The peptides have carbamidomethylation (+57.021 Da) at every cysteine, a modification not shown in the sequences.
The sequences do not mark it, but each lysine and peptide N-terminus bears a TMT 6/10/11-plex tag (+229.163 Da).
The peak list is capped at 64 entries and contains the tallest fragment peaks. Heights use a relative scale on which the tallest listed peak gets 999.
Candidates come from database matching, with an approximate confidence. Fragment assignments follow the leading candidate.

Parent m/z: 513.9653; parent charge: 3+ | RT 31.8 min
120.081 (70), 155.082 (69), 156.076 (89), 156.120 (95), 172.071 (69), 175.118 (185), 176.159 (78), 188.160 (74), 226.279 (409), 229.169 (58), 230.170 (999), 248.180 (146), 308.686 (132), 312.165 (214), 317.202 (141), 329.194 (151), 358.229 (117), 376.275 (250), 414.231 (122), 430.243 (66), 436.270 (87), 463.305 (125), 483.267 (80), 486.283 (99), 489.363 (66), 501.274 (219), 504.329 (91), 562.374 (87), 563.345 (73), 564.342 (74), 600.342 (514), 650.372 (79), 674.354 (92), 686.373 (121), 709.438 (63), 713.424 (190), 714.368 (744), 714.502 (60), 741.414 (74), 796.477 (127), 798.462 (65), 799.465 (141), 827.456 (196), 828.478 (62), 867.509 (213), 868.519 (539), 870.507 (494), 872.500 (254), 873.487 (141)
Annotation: {"175.12": "y1", "230.17": "cleaved tag", "312.17": "y3-NH3", "329.19": "y3", "358.23": "b1", "430.24": "y4", "483.27": "y5-H2O", "486.28": "b2", "501.27": "y5", "600.34": "b4", "686.37": "a5", "713.42": "y7", "714.37": "b5", "799.47": "a6", "827.46": "b6"}
Possible identities:
- QQGGNIIVATPGR - 0.99
Precursor mass error: +0.6 ppm | Neutral mass: 1538.874 Da

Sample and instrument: In terms of species, the sample is from Homo sapiens. Protein cleavage by trypsin. Acquisition: HCD on Orbitrap Fusion.